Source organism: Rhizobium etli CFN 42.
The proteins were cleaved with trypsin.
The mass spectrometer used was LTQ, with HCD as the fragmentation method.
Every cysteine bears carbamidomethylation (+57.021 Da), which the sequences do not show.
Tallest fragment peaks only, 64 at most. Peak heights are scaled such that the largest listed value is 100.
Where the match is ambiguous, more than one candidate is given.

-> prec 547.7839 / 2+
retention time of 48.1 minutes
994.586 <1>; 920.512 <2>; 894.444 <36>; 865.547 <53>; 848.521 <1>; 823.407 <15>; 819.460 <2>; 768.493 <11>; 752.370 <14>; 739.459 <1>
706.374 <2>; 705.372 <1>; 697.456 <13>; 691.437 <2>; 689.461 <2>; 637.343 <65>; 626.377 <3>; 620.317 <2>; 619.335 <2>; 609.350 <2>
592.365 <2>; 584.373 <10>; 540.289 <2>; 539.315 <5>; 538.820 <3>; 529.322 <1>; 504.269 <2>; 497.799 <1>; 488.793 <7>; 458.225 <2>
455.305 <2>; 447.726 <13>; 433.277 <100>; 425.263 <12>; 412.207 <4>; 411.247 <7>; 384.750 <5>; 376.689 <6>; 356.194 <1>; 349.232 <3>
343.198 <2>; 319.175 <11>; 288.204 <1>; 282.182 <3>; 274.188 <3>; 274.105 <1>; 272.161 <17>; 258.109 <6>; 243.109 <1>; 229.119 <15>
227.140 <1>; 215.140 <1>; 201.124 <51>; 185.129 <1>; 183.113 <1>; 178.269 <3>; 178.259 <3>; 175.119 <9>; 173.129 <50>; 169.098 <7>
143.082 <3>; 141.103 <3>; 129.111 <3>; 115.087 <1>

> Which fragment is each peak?
175.119 -> y1, 288.204 -> y2, 425.263 -> y3, 540.289 -> y4, 637.343 -> y5, 319.175 -> y5^2+, 752.370 -> y6, 376.689 -> y6^2+, 823.407 -> y7, 412.207 -> y7^2+, 894.444 -> y8, 447.726 -> y8^2+, 504.269 -> y9^2+, 201.124 -> b2, 272.161 -> b3, 343.198 -> b4, 458.225 -> b5, 619.335 -> y5-H2O, 620.317 -> y5-NH3, 183.113 -> b2-H2O, 173.129 -> a2, 115.087 -> int. AA-CO, 143.082 -> int. AA, 185.129 -> int. LA, 258.109 -> int. AAD

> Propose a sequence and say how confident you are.
SLAADPDHLR
How sure: 99%

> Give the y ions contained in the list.
y1, y2, y3, y4, y5, y6, y7, y8 and y9.

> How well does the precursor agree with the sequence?
m/z calculated: 547.7831. Resulting error: +1.5 ppm.

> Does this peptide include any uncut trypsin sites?
No missed cleavages.

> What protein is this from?
2-dehydro-3-deoxygluconokinase protein (kdgK, Q2K5L8), residues 99 to 108.